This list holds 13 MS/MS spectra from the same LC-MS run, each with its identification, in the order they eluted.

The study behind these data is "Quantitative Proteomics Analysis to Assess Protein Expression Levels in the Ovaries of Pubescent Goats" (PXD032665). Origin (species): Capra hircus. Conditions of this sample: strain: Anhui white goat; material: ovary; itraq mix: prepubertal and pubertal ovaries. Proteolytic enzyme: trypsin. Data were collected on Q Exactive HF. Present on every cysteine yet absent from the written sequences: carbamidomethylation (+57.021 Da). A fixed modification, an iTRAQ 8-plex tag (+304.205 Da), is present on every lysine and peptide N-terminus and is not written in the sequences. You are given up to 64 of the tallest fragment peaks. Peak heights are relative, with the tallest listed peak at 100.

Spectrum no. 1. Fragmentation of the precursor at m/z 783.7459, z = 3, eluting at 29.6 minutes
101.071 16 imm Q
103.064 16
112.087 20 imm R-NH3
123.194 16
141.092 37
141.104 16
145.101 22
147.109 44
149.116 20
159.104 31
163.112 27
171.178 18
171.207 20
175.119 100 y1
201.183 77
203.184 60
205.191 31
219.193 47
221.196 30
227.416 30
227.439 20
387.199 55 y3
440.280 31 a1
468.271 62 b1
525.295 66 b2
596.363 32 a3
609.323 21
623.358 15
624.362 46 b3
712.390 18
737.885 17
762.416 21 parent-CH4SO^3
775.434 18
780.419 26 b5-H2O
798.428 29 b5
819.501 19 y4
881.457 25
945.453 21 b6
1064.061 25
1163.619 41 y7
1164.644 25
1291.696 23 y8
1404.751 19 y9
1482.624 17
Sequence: YGVSSM[Oxidation]IQSQEKPDR
Estimated confidence: 99%
Not ruled out: none
Molecular formula: C86[13C]14H165N27[15N]2O33S; Error: -4.1 ppm; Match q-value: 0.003

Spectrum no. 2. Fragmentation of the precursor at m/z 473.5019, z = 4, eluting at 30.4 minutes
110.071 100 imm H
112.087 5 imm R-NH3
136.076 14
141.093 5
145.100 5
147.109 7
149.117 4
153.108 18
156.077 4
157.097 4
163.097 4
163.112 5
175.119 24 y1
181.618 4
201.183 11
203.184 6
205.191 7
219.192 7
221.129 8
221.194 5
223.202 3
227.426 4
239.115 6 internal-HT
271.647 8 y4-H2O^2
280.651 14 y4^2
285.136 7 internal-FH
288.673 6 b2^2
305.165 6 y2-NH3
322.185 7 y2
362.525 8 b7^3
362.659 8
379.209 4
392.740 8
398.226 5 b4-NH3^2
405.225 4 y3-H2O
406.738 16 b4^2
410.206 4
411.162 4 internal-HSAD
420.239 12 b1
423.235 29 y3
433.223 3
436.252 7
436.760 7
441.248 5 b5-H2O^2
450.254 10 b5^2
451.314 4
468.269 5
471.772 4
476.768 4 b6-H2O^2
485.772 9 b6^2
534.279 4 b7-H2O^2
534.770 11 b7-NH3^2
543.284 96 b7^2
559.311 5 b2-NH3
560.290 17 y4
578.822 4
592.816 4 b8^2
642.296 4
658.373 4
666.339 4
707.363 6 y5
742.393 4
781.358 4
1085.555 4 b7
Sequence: DRVHSADVFHTFR
Estimated confidence: 99%
Not ruled out: none
Molecular formula: C77[13C]7H127N26[15N]O23; Error: -1.0 ppm; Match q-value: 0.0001

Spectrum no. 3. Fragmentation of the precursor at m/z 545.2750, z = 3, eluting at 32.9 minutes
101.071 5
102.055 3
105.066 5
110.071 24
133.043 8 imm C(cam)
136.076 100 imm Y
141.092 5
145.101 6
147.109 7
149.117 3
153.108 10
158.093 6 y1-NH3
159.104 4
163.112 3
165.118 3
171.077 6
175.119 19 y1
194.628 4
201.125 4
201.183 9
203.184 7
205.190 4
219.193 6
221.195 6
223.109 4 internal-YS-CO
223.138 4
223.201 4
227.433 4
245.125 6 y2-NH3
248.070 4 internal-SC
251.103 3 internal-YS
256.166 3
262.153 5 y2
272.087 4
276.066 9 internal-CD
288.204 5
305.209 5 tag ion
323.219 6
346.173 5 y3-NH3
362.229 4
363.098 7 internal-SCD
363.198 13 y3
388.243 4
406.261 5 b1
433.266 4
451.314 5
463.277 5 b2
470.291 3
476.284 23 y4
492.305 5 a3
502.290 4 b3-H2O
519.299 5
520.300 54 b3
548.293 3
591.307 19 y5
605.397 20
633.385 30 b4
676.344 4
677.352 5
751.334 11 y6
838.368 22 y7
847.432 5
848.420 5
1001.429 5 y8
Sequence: TGGLYSCDITSR
Estimated confidence: 99%
Not ruled out: none
Molecular formula: C61[13C]7H112N19[15N]O24S; Error: -3.2 ppm; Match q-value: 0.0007

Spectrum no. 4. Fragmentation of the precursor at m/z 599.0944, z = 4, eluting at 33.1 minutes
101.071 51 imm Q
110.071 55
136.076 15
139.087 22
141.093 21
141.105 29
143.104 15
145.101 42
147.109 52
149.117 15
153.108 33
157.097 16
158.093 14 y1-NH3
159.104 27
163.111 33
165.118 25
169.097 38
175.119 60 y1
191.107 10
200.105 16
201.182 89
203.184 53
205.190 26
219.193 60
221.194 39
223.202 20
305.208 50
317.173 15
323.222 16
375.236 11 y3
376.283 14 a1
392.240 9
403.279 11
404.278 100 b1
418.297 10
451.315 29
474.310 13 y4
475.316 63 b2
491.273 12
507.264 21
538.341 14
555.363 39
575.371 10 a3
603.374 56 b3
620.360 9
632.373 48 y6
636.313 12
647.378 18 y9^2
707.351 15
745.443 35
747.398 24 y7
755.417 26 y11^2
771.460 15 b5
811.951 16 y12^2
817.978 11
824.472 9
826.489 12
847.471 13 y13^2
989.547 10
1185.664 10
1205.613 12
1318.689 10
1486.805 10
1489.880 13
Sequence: VAQPAITDNKDGTVTVR
Estimated confidence: 99%
Not ruled out: none
Molecular formula: C89[13C]14H177N29[15N]2O33; Error: -2.1 ppm; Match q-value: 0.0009

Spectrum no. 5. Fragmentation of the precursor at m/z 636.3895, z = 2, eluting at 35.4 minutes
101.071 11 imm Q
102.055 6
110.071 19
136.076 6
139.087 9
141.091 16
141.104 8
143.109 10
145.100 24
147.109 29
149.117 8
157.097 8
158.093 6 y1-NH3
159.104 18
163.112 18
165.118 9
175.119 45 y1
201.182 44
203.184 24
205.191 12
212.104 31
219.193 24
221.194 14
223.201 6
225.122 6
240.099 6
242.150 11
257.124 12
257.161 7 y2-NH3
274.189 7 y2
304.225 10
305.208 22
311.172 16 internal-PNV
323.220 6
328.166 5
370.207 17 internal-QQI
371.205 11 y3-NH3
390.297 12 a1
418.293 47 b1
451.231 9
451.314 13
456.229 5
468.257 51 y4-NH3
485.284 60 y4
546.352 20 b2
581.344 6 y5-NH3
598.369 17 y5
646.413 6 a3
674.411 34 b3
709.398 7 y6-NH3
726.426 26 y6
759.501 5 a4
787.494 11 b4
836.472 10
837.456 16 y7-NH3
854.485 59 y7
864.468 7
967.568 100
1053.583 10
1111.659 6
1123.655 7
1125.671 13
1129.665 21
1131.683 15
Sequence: IQQIPNVR
Estimated confidence: 99%
Not ruled out: none
Molecular formula: C49[13C]7H98N17[15N]O15; Error: -1.6 ppm; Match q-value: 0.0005

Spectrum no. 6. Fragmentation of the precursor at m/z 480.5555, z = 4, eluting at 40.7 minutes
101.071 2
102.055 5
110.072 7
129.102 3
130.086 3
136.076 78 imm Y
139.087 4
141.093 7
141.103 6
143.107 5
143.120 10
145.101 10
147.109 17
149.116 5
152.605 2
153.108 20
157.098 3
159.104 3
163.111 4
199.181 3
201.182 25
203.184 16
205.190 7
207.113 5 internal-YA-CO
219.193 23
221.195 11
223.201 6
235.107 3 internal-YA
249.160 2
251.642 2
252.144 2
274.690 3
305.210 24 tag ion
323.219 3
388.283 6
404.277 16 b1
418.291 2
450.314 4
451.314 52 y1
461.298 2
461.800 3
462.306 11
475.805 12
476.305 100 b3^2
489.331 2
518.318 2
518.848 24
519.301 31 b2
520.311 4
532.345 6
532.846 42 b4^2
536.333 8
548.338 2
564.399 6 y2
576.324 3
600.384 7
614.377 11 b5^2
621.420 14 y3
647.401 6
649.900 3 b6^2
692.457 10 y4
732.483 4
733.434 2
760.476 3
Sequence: VDKLYAGLK
Estimated confidence: 99%
Not ruled out: none
Molecular formula: C68[13C]21H151N20[15N]3O22; Error: -4.7 ppm; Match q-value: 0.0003

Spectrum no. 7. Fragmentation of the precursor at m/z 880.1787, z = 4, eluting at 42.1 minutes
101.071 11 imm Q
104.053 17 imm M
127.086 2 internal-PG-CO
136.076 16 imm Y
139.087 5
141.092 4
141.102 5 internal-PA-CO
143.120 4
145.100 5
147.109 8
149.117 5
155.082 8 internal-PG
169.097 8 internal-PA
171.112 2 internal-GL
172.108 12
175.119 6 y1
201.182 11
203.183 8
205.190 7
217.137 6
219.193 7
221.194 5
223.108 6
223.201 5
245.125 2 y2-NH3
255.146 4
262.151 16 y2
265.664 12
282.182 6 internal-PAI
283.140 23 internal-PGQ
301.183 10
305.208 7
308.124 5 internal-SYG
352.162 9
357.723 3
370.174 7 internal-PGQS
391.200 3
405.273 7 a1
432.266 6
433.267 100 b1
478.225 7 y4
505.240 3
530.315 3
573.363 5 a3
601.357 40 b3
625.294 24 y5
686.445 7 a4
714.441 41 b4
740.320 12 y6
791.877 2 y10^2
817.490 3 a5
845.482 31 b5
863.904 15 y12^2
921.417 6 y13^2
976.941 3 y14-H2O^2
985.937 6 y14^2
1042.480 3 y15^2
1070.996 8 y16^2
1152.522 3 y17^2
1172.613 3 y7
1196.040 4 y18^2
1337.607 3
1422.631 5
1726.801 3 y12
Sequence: QPAIMPGQSYGLEDGSCSYKDFSESR
Estimated confidence: 99%
Not ruled out: none
Molecular formula: C137[13C]14H233N39[15N]2O51S2; Error: +3.0 ppm; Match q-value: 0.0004

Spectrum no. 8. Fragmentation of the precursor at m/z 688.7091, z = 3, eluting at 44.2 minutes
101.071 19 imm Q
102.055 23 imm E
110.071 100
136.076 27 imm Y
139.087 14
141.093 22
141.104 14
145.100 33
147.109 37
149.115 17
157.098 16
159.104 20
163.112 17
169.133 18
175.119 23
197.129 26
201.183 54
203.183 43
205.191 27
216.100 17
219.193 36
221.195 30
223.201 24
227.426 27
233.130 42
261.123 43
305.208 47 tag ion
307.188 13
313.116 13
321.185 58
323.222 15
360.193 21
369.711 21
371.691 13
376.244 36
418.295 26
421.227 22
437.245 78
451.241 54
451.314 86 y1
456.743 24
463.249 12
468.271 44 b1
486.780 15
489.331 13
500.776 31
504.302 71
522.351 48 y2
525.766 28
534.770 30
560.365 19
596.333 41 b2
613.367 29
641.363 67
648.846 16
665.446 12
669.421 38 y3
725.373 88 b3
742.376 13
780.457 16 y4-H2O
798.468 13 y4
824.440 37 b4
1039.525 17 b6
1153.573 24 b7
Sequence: YQEVTNNLEFAK
Estimated confidence: 99%
Not ruled out: none
Molecular formula: C79[13C]14H146N22[15N]2O28; Error: -4.6 ppm; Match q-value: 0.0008

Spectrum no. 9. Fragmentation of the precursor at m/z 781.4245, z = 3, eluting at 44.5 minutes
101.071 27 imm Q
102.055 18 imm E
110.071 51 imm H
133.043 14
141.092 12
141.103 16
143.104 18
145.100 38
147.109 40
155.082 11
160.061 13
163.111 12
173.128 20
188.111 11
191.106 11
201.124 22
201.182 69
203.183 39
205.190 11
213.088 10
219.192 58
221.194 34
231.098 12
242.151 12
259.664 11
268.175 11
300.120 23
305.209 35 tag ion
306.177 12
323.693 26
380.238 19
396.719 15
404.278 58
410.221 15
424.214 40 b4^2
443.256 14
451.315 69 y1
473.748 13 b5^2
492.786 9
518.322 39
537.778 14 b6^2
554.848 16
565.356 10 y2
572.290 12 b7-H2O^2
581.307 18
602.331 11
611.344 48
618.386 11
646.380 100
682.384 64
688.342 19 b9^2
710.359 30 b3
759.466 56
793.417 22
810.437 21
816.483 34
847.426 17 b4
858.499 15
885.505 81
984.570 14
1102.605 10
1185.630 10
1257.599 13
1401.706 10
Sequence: FEEHVQSVDIAAFNK
Estimated confidence: 98%
Not ruled out: none
Molecular formula: C92[13C]14H164N26[15N]2O31; Error: -0.5 ppm; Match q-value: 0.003

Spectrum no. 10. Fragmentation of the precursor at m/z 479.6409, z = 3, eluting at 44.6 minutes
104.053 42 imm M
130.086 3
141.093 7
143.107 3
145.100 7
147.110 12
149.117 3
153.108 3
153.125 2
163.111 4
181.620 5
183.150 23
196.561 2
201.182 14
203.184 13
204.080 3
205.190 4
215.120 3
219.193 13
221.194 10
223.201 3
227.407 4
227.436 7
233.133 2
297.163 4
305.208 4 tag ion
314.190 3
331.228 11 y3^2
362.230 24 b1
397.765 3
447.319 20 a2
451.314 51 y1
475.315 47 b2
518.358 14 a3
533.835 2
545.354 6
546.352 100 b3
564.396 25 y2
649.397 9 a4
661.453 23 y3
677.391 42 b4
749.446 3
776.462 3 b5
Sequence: GLAMVPLK
Estimated confidence: 99%
Not ruled out: none
Molecular formula: C52[13C]14H117N15[15N]2O15S; Error: -2.6 ppm; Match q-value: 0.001

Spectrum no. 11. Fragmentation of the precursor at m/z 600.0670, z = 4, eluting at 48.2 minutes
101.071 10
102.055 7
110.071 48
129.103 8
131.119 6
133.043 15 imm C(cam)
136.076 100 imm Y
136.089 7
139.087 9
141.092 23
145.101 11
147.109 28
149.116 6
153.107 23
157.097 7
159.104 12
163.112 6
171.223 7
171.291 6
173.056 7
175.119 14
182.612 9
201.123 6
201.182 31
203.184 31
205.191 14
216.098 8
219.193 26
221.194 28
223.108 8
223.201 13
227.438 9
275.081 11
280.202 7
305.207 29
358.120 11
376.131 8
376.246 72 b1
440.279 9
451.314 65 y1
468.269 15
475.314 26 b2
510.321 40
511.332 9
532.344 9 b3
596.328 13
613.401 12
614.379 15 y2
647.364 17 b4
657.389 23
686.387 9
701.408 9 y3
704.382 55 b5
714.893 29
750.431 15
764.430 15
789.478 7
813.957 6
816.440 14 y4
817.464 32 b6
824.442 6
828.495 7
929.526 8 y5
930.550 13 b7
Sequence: AVGDGILCNTYIDSYK
Estimated confidence: 99%
Not ruled out: none
Molecular formula: C92[13C]14H169N25[15N]2O33S; Error: -4.9 ppm; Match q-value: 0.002

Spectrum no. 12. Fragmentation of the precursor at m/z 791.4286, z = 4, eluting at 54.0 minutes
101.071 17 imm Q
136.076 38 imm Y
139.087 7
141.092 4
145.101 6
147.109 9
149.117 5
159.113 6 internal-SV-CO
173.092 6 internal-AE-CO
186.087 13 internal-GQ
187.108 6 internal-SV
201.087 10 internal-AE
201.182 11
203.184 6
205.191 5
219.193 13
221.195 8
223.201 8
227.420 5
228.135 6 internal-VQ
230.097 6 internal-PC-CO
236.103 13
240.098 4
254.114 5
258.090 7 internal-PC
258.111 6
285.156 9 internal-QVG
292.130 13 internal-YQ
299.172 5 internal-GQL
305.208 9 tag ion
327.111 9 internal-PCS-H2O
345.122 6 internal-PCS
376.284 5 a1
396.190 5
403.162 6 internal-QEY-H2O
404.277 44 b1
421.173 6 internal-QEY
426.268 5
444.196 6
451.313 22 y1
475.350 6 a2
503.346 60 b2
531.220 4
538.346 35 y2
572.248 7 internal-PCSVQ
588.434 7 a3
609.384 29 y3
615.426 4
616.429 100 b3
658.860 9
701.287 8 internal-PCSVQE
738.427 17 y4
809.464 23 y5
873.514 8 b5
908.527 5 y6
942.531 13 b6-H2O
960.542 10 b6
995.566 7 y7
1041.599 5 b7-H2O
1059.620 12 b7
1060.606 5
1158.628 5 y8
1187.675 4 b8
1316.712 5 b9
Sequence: VVLPCSVQEYQVGQLYSVAEASK
Estimated confidence: 99%
Not ruled out: none
Molecular formula: C127[13C]14H228N34[15N]2O43S; Error: -1.2 ppm; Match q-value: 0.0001

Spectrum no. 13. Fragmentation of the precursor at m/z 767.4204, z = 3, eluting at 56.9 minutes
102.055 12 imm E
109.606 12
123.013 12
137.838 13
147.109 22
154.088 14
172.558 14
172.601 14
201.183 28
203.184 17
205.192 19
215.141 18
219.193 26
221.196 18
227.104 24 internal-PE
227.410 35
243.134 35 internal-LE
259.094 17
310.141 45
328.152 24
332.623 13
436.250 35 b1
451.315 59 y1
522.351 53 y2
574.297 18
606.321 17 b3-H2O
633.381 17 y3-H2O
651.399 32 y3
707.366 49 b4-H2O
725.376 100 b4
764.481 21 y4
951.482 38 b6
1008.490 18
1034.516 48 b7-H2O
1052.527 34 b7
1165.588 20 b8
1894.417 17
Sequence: MTSTPETLLEEIEAK
Estimated confidence: 99%
Not ruled out: none
Molecular formula: C86[13C]14H170N22[15N]2O34S; Error: -2.1 ppm; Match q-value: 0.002